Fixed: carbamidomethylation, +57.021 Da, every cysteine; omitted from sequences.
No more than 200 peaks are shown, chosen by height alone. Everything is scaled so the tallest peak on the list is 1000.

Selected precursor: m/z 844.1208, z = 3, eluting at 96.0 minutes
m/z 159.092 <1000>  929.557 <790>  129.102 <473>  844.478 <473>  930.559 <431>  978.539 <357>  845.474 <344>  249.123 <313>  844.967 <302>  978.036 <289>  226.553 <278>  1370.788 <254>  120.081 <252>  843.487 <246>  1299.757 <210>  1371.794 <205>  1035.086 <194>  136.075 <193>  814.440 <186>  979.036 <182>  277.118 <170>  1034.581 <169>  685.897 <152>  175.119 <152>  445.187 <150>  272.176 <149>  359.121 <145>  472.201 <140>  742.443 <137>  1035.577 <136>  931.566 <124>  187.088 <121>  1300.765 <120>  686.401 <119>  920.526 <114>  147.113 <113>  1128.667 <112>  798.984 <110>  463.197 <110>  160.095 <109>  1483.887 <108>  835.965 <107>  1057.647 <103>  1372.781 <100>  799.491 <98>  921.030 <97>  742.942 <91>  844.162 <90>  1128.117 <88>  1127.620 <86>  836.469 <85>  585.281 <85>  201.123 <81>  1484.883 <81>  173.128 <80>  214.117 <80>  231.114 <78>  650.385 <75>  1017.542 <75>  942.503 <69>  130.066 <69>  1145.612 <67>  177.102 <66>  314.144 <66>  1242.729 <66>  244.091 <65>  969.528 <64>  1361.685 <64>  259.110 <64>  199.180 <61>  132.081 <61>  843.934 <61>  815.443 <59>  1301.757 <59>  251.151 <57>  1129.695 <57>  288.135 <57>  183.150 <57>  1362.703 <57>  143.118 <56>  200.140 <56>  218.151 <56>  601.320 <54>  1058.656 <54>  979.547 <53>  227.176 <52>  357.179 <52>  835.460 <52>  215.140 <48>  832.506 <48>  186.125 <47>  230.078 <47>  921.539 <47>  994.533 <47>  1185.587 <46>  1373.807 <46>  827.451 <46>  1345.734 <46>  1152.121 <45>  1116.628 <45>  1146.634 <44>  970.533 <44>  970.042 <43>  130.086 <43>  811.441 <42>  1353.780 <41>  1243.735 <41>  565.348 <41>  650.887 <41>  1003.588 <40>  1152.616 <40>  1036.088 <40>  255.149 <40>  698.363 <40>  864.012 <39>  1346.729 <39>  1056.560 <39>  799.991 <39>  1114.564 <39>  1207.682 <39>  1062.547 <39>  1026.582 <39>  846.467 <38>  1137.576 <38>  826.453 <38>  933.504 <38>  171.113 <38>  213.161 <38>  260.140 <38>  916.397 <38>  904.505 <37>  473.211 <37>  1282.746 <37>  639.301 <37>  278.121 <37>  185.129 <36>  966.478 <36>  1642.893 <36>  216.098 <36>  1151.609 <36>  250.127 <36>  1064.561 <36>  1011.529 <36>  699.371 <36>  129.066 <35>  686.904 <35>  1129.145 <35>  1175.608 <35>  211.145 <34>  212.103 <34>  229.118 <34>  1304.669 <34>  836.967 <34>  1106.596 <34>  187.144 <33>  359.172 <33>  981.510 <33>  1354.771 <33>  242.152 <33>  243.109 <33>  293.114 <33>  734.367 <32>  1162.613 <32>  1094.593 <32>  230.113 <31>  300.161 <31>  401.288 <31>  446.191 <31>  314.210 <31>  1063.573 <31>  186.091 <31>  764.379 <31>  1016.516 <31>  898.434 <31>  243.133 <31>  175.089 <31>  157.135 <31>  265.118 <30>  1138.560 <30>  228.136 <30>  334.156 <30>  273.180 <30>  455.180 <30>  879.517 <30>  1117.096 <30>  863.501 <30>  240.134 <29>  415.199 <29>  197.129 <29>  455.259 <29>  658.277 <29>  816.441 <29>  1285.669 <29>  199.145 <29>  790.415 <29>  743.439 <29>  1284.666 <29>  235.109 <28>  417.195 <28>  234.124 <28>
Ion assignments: y(1) = 175.119; y(3) = 401.288; y(7) = 832.506; y(8) = 929.557; y(9) = 1057.647; y(11) = 1242.729; y(12) = 1299.757; y(12)(2+) = 650.385; y(13) = 1370.788; y(13)(2+) = 685.897; y(14) = 1483.887; y(14)(2+) = 742.443; y(15)(2+) = 798.984; y(16)(2+) = 863.501; y(17)(2+) = 920.526; y(18)(2+) = 978.036; y(19)(2+) = 1034.581; y(20)(2+) = 1127.620; b(2) = 277.118; b(3) = 463.197; y(13)-NH3 = 1353.780; y(18)-NH3(2+) = 969.528; b(2)-H2O = 259.110; b(3)-H2O = 445.187; b(7)-H2O = 916.397; a(2) = 249.123; int AG = 129.066; int IA-CO = 157.135; int IA = 185.129; int LI-CO = 199.180; int AK = 200.140; int ID-CO = 201.123; int VI = 213.161; int EL-CO = 215.140; int NE-CO = 216.098; int LI = 227.176; int ID = 229.118; int DN = 230.078; int IAG = 242.152; int AGN = 243.109; int EL = 243.133; int NE = 244.091; int AGNA = 314.144; int FW = 334.156; int NEL = 357.179; int DNE = 359.121; int WID = 415.199; int IDNE = 472.201; Imm-F = 120.081; Imm-W = 159.092; Imm-W 13C = 160.095; a(2) 13C = 250.127; b(2) 13C = 278.121; b(3)-H2O 13C = 446.191; y(12)(2+) 13C = 650.887; y(13)(2+) 13C = 686.401; y(13)(2+) 13C2 = 686.904; y(14)(2+) 13C = 742.942; y(14)(2+) 13C2 = 743.439; y(15)(2+) 13C = 799.491; y(15)(2+) 13C2 = 799.991; y(17)(2+) 13C = 921.030; y(17)(2+) 13C2 = 921.539; y(8) 13C = 930.559; y(8) 13C2 = 931.566; y(18)(2+) 13C = 978.539; y(18)(2+) 13C2 = 979.036; y(19)(2+) 13C = 1035.086; y(9) 13C = 1058.656; y(20)(2+) 13C = 1128.117; y(11) 13C = 1243.735; y(12) 13C = 1300.765; y(12) 13C2 = 1301.757; y(13)-NH3 13C = 1354.771; y(13) 13C = 1371.794; y(14) 13C = 1484.883
Match: EFWIDNELIAGNAKPGQFVIIR (0.99)
Modifications: none | Molecular formula: C118H180N30O32 | Calculated monoisotopic mass: 2529.3380 Da | Mass error: +1.0 ppm | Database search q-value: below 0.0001 | Protein's organism: Fervidobacterium pennivorans | Neutral mass: 2529.341 Da | Order taken from the database: E1-F2, N12-A13, G16-V19

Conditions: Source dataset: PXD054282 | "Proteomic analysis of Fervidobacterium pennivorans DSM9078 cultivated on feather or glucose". Organism(s): Fervidobacterium pennivorans DSM 9078. The sample: strain: DSM 9078; genome: CP003260. Enzyme used for proteolysis: trypsin. Acquisition instrument: Orbitrap Exploris 480.